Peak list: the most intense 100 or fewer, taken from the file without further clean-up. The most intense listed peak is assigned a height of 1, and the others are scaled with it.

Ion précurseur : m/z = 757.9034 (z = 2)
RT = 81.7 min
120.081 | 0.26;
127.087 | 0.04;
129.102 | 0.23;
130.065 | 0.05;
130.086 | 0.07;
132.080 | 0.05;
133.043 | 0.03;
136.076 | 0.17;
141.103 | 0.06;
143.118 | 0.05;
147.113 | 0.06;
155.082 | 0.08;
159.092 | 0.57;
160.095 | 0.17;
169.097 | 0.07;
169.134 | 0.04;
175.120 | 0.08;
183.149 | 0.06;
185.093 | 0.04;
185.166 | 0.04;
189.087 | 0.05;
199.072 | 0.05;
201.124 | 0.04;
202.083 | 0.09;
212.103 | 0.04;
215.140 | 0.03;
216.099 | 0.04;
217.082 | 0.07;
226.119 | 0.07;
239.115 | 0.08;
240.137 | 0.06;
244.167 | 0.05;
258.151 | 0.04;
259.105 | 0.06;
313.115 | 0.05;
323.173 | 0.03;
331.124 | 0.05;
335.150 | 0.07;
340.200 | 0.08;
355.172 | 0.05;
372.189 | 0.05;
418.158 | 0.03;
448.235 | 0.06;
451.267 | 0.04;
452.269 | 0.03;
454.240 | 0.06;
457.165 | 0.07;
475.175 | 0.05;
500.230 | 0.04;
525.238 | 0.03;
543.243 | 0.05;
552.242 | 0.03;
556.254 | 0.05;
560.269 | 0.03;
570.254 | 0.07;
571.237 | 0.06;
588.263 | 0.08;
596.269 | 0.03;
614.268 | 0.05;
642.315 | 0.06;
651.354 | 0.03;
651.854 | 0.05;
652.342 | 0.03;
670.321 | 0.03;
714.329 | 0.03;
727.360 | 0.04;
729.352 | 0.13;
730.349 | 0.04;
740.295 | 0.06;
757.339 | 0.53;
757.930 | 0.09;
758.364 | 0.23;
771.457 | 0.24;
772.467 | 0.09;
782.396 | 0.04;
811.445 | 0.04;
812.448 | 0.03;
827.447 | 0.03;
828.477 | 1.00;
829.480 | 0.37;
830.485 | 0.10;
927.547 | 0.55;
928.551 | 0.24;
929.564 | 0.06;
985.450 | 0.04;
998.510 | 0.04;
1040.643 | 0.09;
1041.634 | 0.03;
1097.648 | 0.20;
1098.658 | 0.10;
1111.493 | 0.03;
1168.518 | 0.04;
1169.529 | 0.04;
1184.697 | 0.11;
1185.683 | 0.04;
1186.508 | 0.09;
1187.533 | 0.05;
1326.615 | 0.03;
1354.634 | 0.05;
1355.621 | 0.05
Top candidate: DTNSGLVGPLLIC[+57.0215]R [very high]
Molecular formula: C64H111N19O21S
Calculated mass: 1513.7923 Da
Backbone bonds with an ion: 10 of 13
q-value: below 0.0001
From protein: Hephaestin (cp, A0A8C4EIT7)
Order taken from the database: D1-T2, P9-L11
Peak assignments:
175.12	y1
335.15	y2
448.24	y3
771.46	y6
828.48	y7
927.55	y8
1040.64	y9
1097.65	y10
1184.70	y11
217.08	b2
331.12	b3
418.16	b4
475.18	b5
588.26	b6
811.45	y7-NH3
199.07	b2-H2O
313.12	b3-H2O
457.17	b5-H2O
570.25	b6-H2O
571.24	b6-NH3
189.09	a2
560.27	a6
127.09	int(GP-CO)
155.08	int(GP)
202.08	int(NS)
216.10	int(TN)
259.11	int(NSG)
372.19	int(NSGL)
133.04	imm(C(cam))
812.45	y7-NH3 M+1
829.48	y7 M+1
830.49	y7 M+2
928.55	y8 M+1
1098.66	y10 M+1

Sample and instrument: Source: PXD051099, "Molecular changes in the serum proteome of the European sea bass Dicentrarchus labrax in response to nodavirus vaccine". Sampled organism(s): Dicentrarchus labrax. Cleavage enzyme: trypsin. The experiment used Orbitrap Exploris 480 as its mass spectrometer.